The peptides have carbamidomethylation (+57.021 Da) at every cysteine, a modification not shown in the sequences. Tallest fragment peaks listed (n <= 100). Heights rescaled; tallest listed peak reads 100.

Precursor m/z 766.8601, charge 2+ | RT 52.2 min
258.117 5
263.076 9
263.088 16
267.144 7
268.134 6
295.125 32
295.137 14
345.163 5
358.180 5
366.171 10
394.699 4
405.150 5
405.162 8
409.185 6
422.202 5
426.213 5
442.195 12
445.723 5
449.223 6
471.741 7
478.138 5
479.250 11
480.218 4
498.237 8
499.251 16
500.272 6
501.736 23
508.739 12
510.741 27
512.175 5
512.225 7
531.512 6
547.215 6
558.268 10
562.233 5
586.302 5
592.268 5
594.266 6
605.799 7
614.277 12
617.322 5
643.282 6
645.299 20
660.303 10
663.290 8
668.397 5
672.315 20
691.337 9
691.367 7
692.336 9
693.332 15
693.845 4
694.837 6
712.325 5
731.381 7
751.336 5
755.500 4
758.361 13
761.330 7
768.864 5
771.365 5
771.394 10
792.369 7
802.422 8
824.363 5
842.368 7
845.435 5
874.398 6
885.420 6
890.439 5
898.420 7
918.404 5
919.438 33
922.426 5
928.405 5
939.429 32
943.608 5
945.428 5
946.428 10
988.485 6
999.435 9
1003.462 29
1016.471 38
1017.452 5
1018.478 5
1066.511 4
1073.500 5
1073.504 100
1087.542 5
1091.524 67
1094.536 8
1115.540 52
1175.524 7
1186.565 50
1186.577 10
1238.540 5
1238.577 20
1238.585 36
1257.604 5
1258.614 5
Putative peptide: LHDIDPPMTAFFE
Confidence: firm, 99%
Mods: none
Precursor error: +2.6 ppm
Explained intensity: 39%
Bonds covered: 9 of 12
From protein: Pyrimidine 5'-nucleotidase family protein (CCNA_00284, A0A0H3C5K2)
Species: Caulobacter vibrioides
Neutral mass: 1531.706 Da
Residues the ladder does not order: L1-D3, I4-D5
Fragment annotation: y2 = 295.125, b3 = 366.171, b7++ = 394.699, y3 = 442.195, int(PPMTA) = 498.237, b9-H2O++ = 501.736, b9++ = 510.741, y5 = 614.277, int(PPMTAF) = 645.299, b6 = 691.337, b12++ = 693.332, y7-H2O = 824.363, y7 = 842.368, b8 = 919.438, y8 = 939.429, b10-H2O = 1073.504, b10 = 1091.524, b11 = 1238.585

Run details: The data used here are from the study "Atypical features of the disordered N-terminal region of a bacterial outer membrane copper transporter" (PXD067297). The origin of the sample is Caulobacter vibrioides NA1000. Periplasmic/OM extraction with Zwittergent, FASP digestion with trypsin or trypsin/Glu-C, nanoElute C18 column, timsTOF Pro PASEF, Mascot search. The sample: strain: NA1000; medium: PYE. Protein cleavage by trypsin. Instrument | timsTOF Pro.